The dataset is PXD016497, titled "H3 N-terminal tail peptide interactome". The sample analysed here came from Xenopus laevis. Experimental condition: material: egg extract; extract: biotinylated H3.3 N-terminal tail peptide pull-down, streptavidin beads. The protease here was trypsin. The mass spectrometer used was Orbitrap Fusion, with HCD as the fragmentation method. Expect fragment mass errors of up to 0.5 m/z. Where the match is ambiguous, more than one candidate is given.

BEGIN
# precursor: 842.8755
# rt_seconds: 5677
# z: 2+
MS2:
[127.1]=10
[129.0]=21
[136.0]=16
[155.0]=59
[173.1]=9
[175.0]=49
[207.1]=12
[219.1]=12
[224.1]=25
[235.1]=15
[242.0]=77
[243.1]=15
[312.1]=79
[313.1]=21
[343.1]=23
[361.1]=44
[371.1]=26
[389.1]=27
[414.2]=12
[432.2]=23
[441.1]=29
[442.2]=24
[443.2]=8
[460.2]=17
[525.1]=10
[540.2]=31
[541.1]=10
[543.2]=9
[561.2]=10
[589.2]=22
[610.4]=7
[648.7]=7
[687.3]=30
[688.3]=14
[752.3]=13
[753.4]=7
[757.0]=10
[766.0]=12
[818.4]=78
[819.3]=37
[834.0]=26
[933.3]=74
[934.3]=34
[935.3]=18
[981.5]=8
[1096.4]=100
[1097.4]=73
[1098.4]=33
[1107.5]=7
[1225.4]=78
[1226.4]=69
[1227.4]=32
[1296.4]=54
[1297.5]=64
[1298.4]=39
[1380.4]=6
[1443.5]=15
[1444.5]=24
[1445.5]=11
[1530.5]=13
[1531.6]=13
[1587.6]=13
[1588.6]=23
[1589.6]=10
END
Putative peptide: PGSFAEYDMFVEHR (prob. 0.99)
Modifications: none; Elemental formula: C76H105N19O23S; Theoretical neutral mass: 1683.7351 Da; Mass error: +0.8 ppm; Matched intensity: 74%; Cleavages seen: 13 of 13; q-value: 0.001; Precursor neutral mass: 1683.736 Da
Marked peaks: 175.0 -> y1; 312.1 -> y2; 441.1 -> y3; 540.2 -> y4; 687.3 -> y5; 818.4 -> y6; 933.3 -> y7; 1096.4 -> y8; 1225.4 -> y9; 1296.4 -> y10; 648.7 -> y10++; 1443.5 -> y11; 1530.5 -> y12; 766.0 -> y12++; 1587.6 -> y13; 155.0 -> b2; 242.0 -> b3; 389.1 -> b4; 460.2 -> b5; 589.2 -> b6; 752.3 -> b7; 757.0 -> y12-H2O++; 224.1 -> b3-H2O; 371.1 -> b4-H2O; 127.1 -> a2; 361.1 -> a4; 432.2 -> a5; 561.2 -> a6; 834.0 -> precursor-H2O++; 136.0 -> imm Y; 541.1 -> y4 13C; 688.3 -> y5 13C; 753.4 -> b7 13C; 819.3 -> y6 13C; 934.3 -> y7 13C; 1097.4 -> y8 13C; 1226.4 -> y9 13C; 1531.6 -> y12 13C